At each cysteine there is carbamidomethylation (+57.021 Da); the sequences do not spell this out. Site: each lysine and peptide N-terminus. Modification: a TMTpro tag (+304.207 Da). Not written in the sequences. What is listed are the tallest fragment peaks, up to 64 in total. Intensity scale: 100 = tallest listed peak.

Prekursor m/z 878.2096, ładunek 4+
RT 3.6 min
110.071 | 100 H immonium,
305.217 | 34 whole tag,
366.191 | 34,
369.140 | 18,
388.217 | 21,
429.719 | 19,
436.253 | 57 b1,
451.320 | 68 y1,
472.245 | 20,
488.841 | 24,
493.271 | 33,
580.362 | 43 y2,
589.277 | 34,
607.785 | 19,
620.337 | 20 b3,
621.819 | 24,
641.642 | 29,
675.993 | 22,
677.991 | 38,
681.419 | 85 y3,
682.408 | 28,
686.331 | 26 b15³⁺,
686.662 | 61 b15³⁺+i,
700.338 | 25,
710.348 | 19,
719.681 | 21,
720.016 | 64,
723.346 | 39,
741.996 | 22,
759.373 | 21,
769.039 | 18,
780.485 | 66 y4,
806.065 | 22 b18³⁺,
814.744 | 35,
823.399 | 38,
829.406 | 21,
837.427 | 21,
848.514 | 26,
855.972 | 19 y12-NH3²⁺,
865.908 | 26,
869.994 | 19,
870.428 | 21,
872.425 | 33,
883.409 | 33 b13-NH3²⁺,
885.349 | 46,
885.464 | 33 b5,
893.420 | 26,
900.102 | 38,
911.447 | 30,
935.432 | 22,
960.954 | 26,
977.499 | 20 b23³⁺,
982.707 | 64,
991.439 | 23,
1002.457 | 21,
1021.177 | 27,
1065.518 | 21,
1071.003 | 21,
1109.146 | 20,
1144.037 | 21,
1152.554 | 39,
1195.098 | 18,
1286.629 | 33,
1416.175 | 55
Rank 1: MPSHQGAEQQQQQHHVFISQVVTEK [0.90]
Elemental formula: C140[13C]14H243N41[15N]4O46S
Theoretical neutral mass: 3508.8131 Da
Matched intensity: 33%
Bond coverage: 9 of 24
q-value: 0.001
Protein's organism: Homo sapiens
Residues whose order the peaks leave open: P2-S3, H4-Q5, G6-H15, V16-I18, S19-V21

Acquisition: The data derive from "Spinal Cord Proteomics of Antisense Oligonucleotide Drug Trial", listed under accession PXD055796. This one is from Homo sapiens. Experimental condition: run type: fraction series; material: spinal cord tissue; extract: high-pH reversed-phase peptide fraction; fraction: 87. The sample was digested using trypsin. Spectra were recorded on Orbitrap Astral using HCD fragmentation.